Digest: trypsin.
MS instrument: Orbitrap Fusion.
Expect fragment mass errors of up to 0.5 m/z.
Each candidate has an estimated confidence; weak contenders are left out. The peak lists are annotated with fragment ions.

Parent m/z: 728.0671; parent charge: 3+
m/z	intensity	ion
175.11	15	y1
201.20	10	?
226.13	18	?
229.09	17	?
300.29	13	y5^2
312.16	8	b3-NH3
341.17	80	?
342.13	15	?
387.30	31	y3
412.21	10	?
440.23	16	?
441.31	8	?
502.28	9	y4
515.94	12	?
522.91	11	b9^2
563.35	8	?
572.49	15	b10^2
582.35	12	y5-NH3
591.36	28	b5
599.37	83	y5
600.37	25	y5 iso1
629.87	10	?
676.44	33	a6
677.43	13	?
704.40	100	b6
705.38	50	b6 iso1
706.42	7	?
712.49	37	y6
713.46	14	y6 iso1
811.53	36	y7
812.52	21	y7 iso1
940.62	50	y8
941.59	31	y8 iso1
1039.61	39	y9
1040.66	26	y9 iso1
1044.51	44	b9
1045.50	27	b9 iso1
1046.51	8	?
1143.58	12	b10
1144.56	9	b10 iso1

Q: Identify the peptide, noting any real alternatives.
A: {"GRDYVIPQDVVEVIPDVLR": "99%"}

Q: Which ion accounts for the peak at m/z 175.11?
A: The peak at m/z 175.11 comes from y1, that is, the last residue (R), charge 1+.

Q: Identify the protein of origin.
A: AAA_3 ATPase associated with various cellular activities (MSMEI_3066, I7FDE1), residues 313 to 331 (not unique: other genes encoding it, 1).

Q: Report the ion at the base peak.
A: m/z 704.40 is identified as b6, representing the first 6 residues (GRDYVI), charge 1+.

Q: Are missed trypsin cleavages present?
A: Cleavage was missed after R2, for a total of 1.